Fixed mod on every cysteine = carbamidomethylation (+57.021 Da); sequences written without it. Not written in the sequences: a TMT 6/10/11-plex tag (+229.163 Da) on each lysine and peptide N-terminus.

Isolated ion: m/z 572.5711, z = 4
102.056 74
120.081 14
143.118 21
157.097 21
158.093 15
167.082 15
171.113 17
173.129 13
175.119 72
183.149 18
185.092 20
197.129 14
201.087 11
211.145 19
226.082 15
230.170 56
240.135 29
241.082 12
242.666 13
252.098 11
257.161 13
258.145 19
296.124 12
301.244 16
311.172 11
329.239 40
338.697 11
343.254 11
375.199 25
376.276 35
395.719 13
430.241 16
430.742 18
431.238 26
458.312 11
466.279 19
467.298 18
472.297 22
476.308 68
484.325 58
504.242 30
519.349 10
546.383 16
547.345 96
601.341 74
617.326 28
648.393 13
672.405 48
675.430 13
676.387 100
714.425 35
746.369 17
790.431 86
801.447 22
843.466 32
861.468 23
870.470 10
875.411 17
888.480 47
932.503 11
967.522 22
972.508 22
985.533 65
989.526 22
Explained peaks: {"175.119": "y1 +R", "484.325": "y4 +PLV", "242.666": "y4++", "672.405": "y6 +TS", "801.447": "y7 +E", "888.480": "y8 +S", "985.533": "y9 +P", "329.239": "b1 +V", "476.308": "b2 +F", "547.345": "b3 +A", "676.387": "b4 +E", "790.431": "b5 +N", "861.468": "b6 +A", "932.503": "b7 +A", "989.526": "b8 +G", "158.093": "y1-NH3", "257.161": "y2-NH3", "467.298": "y4-NH3", "870.470": "y8-H2O", "967.522": "y9-H2O", "972.508": "b8-NH3", "301.244": "a1", "519.349": "a3", "648.393": "a4", "143.118": "int GL-CO", "157.097": "int PS-CO", "167.082": "int PS-H2O", "171.113": "int GL", "183.149": "int LP-CO", "185.092": "int PS", "201.087": "int AE", "211.145": "int LP", "240.135": "int GLS-H2O", "258.145": "int GLS", "102.056": "E immonium", "120.081": "F immonium", "230.170": "cleaved tag"}
Best hit: VFAENAAGLSLPSETSPLVR (prob. 0.99)
Modified residues: only the fixed ones | Precursor error: +5.7 ppm | Protein's organism: Mus musculus
Probable second peptide in the scan: IEELEEEIEAER, 3+, precursor 573.30. Ions: y3 375.199, b2 472.297, y4 504.242, b3 601.341, y5 617.326, b4 714.425, y6 746.369, b5 843.466, y7 875.411

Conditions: Material from Mus musculus was analysed. Sample conditions: material: skeletal muscle. The protease here was trypsin. The measurements were made on Q Exactive HF.